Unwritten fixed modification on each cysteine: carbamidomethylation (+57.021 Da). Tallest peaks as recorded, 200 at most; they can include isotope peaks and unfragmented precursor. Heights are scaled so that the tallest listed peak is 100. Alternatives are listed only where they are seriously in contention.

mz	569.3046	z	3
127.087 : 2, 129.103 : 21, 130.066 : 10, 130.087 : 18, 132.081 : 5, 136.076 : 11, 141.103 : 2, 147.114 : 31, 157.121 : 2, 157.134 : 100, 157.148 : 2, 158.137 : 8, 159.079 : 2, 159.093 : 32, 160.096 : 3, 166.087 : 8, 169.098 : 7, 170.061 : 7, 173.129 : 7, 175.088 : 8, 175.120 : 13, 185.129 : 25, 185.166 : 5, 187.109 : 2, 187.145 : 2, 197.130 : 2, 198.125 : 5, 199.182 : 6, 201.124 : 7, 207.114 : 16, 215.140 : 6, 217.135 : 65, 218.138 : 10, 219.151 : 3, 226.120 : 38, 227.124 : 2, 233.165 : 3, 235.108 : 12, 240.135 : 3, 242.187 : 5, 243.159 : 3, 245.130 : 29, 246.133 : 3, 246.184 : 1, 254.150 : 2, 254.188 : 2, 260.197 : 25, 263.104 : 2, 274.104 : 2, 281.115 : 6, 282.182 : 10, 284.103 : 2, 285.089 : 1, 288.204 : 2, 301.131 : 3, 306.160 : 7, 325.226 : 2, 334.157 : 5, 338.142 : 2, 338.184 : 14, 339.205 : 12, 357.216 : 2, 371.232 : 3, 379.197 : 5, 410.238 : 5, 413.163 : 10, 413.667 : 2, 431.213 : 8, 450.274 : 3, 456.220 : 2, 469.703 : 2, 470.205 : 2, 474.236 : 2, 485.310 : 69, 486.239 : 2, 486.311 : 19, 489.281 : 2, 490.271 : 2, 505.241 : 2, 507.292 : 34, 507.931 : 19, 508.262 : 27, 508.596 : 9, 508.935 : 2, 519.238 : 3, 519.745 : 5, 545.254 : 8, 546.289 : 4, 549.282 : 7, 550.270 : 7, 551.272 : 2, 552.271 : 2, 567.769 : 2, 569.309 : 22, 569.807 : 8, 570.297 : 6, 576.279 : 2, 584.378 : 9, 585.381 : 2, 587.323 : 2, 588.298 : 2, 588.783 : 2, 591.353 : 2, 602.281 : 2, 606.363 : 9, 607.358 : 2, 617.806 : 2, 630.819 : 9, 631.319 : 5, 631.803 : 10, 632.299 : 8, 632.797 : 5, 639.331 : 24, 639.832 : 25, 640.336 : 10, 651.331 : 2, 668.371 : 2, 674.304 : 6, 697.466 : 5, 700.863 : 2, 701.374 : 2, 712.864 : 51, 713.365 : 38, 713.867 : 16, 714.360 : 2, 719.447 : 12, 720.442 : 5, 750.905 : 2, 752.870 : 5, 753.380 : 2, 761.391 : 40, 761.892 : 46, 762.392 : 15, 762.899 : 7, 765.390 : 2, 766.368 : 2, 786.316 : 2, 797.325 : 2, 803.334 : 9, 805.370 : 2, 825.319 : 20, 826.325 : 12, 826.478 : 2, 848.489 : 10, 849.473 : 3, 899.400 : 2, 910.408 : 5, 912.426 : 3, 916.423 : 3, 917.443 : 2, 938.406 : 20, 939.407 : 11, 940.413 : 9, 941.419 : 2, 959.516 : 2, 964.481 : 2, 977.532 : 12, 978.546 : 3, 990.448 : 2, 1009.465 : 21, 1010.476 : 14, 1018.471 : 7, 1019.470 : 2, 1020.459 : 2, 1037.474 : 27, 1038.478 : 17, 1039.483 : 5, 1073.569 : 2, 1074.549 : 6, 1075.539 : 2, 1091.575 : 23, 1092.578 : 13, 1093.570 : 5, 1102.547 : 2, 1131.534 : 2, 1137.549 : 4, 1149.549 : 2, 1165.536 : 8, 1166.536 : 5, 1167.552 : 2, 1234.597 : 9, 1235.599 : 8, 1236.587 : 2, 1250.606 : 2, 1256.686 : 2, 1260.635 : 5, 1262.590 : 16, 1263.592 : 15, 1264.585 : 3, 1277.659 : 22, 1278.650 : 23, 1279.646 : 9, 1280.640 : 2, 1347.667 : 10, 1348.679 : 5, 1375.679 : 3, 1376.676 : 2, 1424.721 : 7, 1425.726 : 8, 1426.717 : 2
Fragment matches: 147.114: y1 +K; 260.197: y2 +I; 485.310: y4 +PQ; 243.159: y4++; 584.378: y5 +V; 697.466: y6 +I; 848.489: y7 +E[Cation:Na]; 977.532: y8 +E; 1091.575: y9 +N; 546.289: y9++; 1277.659: y10 +W; 639.331: y10++; 1424.721: y11 +F; 712.864: y11++; 761.391: y12++ +P; 507.931: y12+++; 185.129: b2 +AL; 282.182: b3 +P; 129.103: y1-H2O; 130.087: y1-NH3; 242.187: y2-H2O; 371.232: y3-NH3; 959.516: y8-H2O; 1073.569: y9-H2O; 1074.549: y9-NH3; 1260.635: y10-NH3; 630.819: y10-NH3++; 157.134: a2; 254.188: a3; 197.130: VP internal; 198.125: PQ-CO internal; 217.135: PF-CO internal; 226.120: PQ internal; 245.130: PF internal; 301.131: WN internal; 306.160: FW-CO internal; 334.157: FW internal; 339.205: PQI internal; 431.213: PFW internal; 545.254: PFWN internal; 825.319: PFWNEE[Cation:Na] internal; 159.093: immonium W; 158.137: a2 13C; 160.096: immonium W 13C; 218.138: PF-CO internal 13C; 227.124: PQ internal 13C; 246.133: PF internal 13C; 486.311: y4 13C; 508.262: y12+++ 13C; 508.596: y12+++ 13C2; 508.935: y12+++ 13C3; 585.381: y5 13C; 631.319: y10-NH3++ 13C; 639.832: y10++ 13C; 640.336: y10++ 13C2; 713.365: y11++ 13C; 713.867: y11++ 13C2; 761.892: y12++ 13C; 762.392: y12++ 13C2; 762.899: y12++ 13C3; 826.325: PFWNEE[Cation:Na] internal 13C; 1092.578: y9 13C; 1425.726: y11 13C
Top candidate: ALPFWNEEIVPQIK with a sodium ion in place of a proton (+21.982 Da); the site is not settled
Confidence in the match: probable, 90%
Competing matches: nothing close

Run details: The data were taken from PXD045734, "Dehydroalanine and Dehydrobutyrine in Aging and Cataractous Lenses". The sample analysed here came from Homo sapiens. The study quantifies dehydroalanine and dehydrobutyrine modifications on human lens proteins as a function of donor age and age-related nuclear cataract. Lenses from donors of different age groups, with or without cataract, were dissected into regions and fractionated by solubility before label-free proteomics. Experimental condition: material: lens fiber cells; extract: urea-insoluble fraction. Digested with trypsin. Which instrument and fragmentation? Q Exactive and HCD.